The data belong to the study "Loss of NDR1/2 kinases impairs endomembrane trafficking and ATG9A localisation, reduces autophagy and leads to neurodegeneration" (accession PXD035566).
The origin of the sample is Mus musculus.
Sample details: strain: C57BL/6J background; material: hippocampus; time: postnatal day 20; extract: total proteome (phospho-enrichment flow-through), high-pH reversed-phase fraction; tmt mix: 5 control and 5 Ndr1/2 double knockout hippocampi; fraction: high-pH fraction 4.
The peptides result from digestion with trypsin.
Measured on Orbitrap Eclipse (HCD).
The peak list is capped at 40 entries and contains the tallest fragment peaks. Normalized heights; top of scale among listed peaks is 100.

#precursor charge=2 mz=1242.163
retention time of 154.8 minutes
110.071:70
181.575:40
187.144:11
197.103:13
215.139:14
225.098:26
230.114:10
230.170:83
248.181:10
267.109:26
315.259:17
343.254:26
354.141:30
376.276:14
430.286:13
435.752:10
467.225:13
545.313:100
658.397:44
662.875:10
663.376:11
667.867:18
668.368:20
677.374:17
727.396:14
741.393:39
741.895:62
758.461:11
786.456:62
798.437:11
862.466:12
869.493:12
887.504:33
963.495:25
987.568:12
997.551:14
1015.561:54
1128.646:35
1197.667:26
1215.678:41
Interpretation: [+229.1629]-LSDLQTQLSHEIQSDVLTIN (prob. 99%)
Modified residues: a TMT 6/10/11-plex tag on the N-terminus | Backbone bonds with an ion: 10 of 19
Annotation: immonium H at 110.071, int LT-CO at 187.144, int SH-CO at 197.103, int LT at 215.139, int SH at 225.098, int QT at 230.114, intact tag at 230.170, int HE at 267.109, a1 at 315.259, b1 at 343.254, int SHE at 354.141, b2 at 430.286, int LSHE at 467.225, b3 at 545.313, b4 at 658.397, b10-H2O++ at 667.867, b10-H2O++ isotope at 668.368, b11++ at 741.393, b11++ isotope at 741.895, a5 at 758.461, b5 at 786.456, b6-H2O at 869.493, b6 at 887.504, a7 at 987.568, b7-H2O at 997.551, b7 at 1015.561, b8 at 1128.646, b9-H2O at 1197.667, b9 at 1215.678